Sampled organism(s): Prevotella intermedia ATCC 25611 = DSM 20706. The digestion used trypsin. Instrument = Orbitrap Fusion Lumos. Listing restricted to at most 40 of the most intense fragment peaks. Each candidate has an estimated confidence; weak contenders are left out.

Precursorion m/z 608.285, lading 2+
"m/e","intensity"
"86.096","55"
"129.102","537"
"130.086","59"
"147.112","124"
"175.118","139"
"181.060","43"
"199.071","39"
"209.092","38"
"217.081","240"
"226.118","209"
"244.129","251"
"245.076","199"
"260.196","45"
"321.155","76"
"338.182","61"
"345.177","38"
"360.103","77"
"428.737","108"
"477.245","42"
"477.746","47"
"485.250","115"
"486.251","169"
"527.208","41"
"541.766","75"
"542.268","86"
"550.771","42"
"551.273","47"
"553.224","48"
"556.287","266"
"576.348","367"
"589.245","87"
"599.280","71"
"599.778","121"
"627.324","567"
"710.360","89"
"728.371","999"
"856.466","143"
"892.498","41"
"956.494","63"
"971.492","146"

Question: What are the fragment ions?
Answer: y_1 at 175.118; a_2 at 217.081; int(DK) at 244.129; b_2 at 245.076; y_2-NH3 at 321.155; y_2 at 338.182; int(DKT) at 345.177; b_3 at 360.103; y_7^2 at 428.737; y_8-H2O^2 at 477.245; y_8-H2O^2 13C at 477.746; y_3 at 485.250; y_8^2 at 486.251; y_9-H2O^2 at 541.766; y_9-H2O^2 13C at 542.268; y_9^2 at 550.771; y_9^2 13C at 551.273; y_4 at 556.287; b_5 at 589.245; precursor-H2O^2 at 599.280; y_5 at 627.324; y_6-H2O at 710.360; y_6 at 728.371; y_7 at 856.466; y_8 at 971.492

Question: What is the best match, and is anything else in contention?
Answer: DEDKTAAFYR (confidence 0.99)

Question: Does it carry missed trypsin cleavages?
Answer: n = 1; after K4.

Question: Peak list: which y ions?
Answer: y1, y2, y3, y4, y5, y6, y7, y8 and y9.